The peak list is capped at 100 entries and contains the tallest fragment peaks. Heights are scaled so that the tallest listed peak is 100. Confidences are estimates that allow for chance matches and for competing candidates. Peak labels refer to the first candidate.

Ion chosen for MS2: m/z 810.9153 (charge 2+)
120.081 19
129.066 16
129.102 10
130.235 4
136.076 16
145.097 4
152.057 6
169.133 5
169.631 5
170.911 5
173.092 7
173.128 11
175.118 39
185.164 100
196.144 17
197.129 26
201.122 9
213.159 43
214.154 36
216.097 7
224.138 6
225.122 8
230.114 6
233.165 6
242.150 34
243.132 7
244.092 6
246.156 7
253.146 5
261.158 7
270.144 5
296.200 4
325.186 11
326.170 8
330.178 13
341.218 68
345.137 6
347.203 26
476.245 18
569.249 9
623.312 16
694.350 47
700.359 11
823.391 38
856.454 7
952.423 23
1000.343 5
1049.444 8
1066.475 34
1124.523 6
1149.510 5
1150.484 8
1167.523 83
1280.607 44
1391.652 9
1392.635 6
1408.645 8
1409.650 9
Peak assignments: y1 = 175.118 | y2 = 246.156 | y3 = 347.203 | y4 = 476.245 | y5 = 623.312 | y6 = 694.350 | y7 = 823.391 | y9 = 1066.475 | y10 = 1167.523 | y11 = 1280.607 | b2 = 213.159 | b3 = 341.218 | y3-NH3 = 330.178 | y9-NH3 = 1049.444 | y10-H2O = 1149.510 | a2 = 185.164 | int(TA-CO) = 145.097 | int(TA) = 173.092 | int(IQ-CO) = 214.154 | int(TN) = 216.097 | int(IQ) = 242.150 | int(NE) = 244.092 | int(TNE) = 345.137 | imm(F) = 120.081
Candidates: {"VIQITNEEAFETAR": "99%"}
Precursor mass error: +0.3 ppm; Explained intensity: 70%; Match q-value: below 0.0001; Protein: Cysteine synthase (cysK, B4EZR5); Taxon: Proteus mirabilis; Neutral mass: 1619.816 Da; Order not shown by the fragments: V1-I2, N6-E7

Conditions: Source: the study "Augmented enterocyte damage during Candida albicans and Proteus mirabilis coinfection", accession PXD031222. The study covers Candida albicans and Proteus mirabilis HI4320. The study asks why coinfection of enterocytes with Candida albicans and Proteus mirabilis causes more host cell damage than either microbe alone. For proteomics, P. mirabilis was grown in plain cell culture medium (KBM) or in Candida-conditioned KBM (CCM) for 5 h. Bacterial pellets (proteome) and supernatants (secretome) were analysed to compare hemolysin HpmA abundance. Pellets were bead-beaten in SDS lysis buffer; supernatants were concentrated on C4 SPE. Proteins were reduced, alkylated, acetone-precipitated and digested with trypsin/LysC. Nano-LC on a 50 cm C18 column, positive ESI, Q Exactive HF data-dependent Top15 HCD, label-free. Sample details: strain: HI4320; medium: KBM cell culture medium; treatment: none (unconditioned medium); time: 5 h. The protease here was trypsin. Recorded on Q Exactive HF.